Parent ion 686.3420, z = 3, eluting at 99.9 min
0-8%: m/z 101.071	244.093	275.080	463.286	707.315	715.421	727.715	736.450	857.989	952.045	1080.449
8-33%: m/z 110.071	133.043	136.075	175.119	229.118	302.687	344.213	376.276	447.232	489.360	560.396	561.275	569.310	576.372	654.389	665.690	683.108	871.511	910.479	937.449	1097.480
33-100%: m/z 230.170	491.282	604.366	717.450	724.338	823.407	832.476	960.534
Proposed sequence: [TMT6plex]-NFILDQC[Carbamidomethyl]NVYNSGQR
P(correct): 0.99
PTMs: a TMT 6/10/11-plex tag on the N-terminus and carbamidomethylation on C7
Calculated mass: 2055.9999 Da
Precursor error: +2.1 ppm
Backbone bonds with an ion: 12 of 14
What each peak is: 101.07 -> imm. Q, 133.04 -> imm. C(cam), 136.08 -> imm. Y, 175.12 -> y1+, 229.12 -> LD internal, 230.17 -> cleaved tag, 244.09 -> DQ internal, 275.08 -> C[Carbamidomethyl]N internal, 344.21 -> b1+, 447.23 -> y4+, 463.29 -> a2+, 491.28 -> b2+, 561.28 -> y5+, 576.37 -> a3+, 604.37 -> b3+, 707.32 -> y6-NH3+, 717.45 -> b4+, 724.34 -> y6+, 823.41 -> y7+, 832.48 -> b5+, 937.45 -> y8+, 960.53 -> b6+, 1080.45 -> y9-NH3+, 1097.48 -> y9+

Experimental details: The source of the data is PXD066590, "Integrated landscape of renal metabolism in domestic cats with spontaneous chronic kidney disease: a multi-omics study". The material is from Felis catus. Experimental condition: material: kidney medulla. The proteins were cleaved with trypsin. Mass spectrometer used: Orbitrap Fusion Lumos.